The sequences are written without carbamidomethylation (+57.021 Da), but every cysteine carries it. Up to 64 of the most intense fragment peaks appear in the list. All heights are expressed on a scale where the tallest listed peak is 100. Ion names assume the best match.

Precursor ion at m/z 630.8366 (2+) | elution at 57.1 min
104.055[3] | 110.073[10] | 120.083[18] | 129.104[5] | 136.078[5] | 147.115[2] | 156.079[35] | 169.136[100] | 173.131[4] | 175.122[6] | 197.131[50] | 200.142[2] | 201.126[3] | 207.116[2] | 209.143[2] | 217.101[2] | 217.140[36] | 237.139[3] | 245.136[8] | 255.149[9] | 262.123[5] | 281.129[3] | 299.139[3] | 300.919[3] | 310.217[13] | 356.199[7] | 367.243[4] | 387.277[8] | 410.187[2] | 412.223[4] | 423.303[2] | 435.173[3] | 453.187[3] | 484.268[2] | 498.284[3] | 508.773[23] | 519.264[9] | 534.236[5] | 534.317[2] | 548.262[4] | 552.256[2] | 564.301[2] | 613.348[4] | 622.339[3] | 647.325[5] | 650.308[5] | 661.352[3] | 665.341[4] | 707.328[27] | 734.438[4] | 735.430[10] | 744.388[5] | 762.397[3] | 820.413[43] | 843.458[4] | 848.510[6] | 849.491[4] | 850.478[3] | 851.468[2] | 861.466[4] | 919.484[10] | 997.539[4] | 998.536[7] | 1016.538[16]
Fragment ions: 156.079 = y1+ +H, 255.149 = y2+ +V, 356.199 = y3+ +T, 519.264 = y4+ +Y, 650.308 = y5+ +M, 707.328 = y6+ +G, 820.413 = y7+ +L, 919.484 = y8+ +V, 1016.538 = y9+ +P, 508.773 = y9++, 245.136 = b2+ +LM, 237.139 = y2-H2O+, 998.536 = y9-H2O+, 217.140 = a2+, 169.136 = int PV-CO, 173.131 = int TV-CO, 197.131 = int PV, 201.126 = int TV, 310.217 = int PVL, 367.243 = int PVLG, 453.187 = int GMYT, 498.284 = int PVLGM, 661.352 = int PVLGMY, 104.055 = Imm-M, 110.073 = Imm-H, 136.078 = Imm-Y
Interpretation: LMPVLGMYTVH
Assignment confidence: 0.99
Could also be: none found
Modified residues: none
Chemical formula: C58H93N13O14S2
Calculated mass: 1259.6406 Da
Intensity explained: 74%
Backbone bonds with an ion: 9 of 10
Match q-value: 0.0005
Termini: one end was not made by the enzyme

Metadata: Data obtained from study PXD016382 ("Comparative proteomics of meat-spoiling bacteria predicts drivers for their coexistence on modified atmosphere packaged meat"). Recorded for this sample: material: bacterial cells; medium: meat simulation medium; time: exponential growth phase. The digestion used trypsin. Spectra were acquired by HCD fragmentation; the instrument was Q Exactive HF-X.